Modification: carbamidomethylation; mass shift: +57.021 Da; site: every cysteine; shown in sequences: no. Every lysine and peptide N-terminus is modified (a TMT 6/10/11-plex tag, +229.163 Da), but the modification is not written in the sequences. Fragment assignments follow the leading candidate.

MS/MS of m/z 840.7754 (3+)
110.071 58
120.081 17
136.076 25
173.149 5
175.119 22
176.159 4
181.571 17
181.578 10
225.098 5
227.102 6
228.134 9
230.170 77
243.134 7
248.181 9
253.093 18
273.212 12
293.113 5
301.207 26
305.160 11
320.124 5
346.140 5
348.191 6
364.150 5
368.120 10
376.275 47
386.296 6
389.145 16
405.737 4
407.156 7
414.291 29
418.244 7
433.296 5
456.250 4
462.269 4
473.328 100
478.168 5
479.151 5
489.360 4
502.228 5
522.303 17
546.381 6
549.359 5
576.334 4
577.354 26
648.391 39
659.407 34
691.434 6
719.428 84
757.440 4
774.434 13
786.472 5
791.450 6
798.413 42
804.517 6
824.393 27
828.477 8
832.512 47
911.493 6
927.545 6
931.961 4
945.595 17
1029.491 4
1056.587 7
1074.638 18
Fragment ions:
mz,ion
473.328,y2
719.428,b5
230.170,intact tag
110.071,H immonium
832.512,b6
376.275,y1
648.391,b4
659.407,y3
414.291,b2
301.207,b1
577.354,b3
136.076,Y immonium
253.093,internal DH
1074.638,b8
945.595,b7
774.434,y4
273.212,a1
368.120,internal DHD
243.134,internal LE
911.493,y5
691.434,a5
804.517,a6
386.296,a2
348.191,internal LYA
549.359,a3
293.113,internal EY
225.098,internal DH-CO
456.250,y5(2+)
Matches:
#1 ALYAAILEYEQDHDWPK (0.99)
Mods: only the fixed ones | Intensity explained: 69% | Bond coverage: 13 of 16 | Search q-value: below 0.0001 | Protein's organism: Mus musculus | Neutral mass: 2519.304 Da | Residues whose order the peaks leave open: Y9-D12

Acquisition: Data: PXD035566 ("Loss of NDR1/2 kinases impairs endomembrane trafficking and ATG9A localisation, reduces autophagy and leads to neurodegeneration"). The material is from Mus musculus. Conditions of this sample: strain: C57BL/6J background; material: hippocampus; time: postnatal day 20; extract: total proteome (phospho-enrichment flow-through), high-pH reversed-phase fraction; tmt mix: 5 control and 5 Ndr1/2 double knockout hippocampi; fraction: high-pH fraction 4. Peptides were produced with trypsin as the protease. Acquired on Orbitrap Eclipse with HCD.